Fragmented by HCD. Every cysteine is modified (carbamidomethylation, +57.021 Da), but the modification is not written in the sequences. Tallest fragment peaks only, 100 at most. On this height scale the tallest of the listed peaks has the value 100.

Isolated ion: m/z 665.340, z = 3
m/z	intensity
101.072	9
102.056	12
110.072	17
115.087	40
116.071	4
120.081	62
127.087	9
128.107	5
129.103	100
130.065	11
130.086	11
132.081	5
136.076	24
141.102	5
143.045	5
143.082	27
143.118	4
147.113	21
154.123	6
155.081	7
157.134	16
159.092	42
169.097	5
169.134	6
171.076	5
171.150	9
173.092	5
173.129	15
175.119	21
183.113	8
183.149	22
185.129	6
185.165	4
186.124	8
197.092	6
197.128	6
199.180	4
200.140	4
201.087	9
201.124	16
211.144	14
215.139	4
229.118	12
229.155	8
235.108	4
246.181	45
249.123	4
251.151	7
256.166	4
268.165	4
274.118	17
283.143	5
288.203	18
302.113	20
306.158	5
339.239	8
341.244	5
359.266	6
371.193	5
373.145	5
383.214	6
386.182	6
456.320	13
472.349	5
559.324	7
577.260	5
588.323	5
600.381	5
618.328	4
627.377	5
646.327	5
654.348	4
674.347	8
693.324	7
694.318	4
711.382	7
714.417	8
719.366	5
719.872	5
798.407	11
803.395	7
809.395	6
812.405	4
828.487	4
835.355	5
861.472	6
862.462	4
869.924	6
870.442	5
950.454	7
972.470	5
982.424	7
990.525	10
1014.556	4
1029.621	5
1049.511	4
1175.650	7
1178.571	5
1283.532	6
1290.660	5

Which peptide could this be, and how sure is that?
AAIDWFDGKEFSGNPIKV [0.99]

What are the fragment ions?
246.181  y2
359.266  y3
456.320  y4
627.377  y6
714.417  y7
861.472  y8
990.525  y9
1175.650  y11
588.323  y11(2+)
1290.660  y12
719.366  y13(2+)
812.405  y14(2+)
869.924  y15(2+)
143.082  b2
256.166  b3
371.193  b4
229.155  y2-17
803.395  y14-18(2+)
115.087  a2
339.239  internal PIK
102.056  E immonium
120.081  F immonium
159.092  W immonium
719.872  y13(2+) 13C